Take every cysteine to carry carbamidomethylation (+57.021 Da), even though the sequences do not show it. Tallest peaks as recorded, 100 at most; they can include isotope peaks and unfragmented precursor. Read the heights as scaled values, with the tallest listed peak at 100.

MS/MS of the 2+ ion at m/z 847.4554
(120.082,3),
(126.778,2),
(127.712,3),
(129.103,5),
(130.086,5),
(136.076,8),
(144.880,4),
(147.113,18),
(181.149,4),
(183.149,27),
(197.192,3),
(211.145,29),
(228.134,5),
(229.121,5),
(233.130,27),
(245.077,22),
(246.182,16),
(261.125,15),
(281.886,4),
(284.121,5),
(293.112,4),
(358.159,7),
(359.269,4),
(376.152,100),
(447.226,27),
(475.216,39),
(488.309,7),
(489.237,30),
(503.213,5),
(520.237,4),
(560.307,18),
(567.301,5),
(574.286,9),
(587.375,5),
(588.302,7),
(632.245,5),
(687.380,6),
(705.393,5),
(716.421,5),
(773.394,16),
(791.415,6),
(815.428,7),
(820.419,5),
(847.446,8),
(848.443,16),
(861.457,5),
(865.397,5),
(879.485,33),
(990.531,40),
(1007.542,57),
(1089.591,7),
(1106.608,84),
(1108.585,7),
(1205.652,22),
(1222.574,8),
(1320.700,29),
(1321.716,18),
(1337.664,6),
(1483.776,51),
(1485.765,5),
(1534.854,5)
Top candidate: LPYDVVQYEVELVK
Confidence: 99%
Mods: none; Formula: C80H124N16O24; Error: -0.7 ppm; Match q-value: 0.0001; Protein: Dihydropyrimidine dehydrogenase [NADP(+)] (LOC113494686, A0A7E5VKS0); Taxon: Trichoplusia ni; Observed mass: 1692.896 Da; Stretches of unproven order: L1-P2
Peak assignments: 129.103: y1-H2O, 130.086: y1-NH3, 136.076: imm(Y), 147.113: y1, 183.149: a2, 211.145: b2, 228.134: int(VQ), 229.121: int(EV), 233.130: int(PY-CO), 246.182: y2, 261.125: int(PY), 293.112: int(YE), 358.159: int(EVE), 359.269: y3, 376.152: int(PYD), 475.216: int(PYDV), 488.309: y4, 489.237: b4, 520.237: int(VQYE), 560.307: a5, 574.286: int(PYDVV), 587.375: y5, 588.302: b5, 687.380: b6, 716.421: y6, 815.428: b7, 861.457: y7-H2O, 879.485: y7, 990.531: y8-NH3, 1007.542: y8, 1089.591: y9-NH3, 1106.608: y9, 1320.700: y11, 1483.776: y12

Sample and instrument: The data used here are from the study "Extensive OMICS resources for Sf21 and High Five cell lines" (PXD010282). The study's record names Spodoptera frugiperda and Trichoplusia ni. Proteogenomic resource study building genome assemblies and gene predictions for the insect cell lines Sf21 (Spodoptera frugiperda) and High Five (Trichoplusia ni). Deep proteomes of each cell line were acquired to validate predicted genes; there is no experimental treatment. Sample conditions: strain: High Five; material: cells; extract: tryptic peptides, high pH reversed-phase prefractionated; method: MaxQuant Andromeda peak list, HCD FTMS. Peptides were generated by digestion with trypsin. Where isotope peaks gave a fragment's charge, it was converted to its singly charged m/z.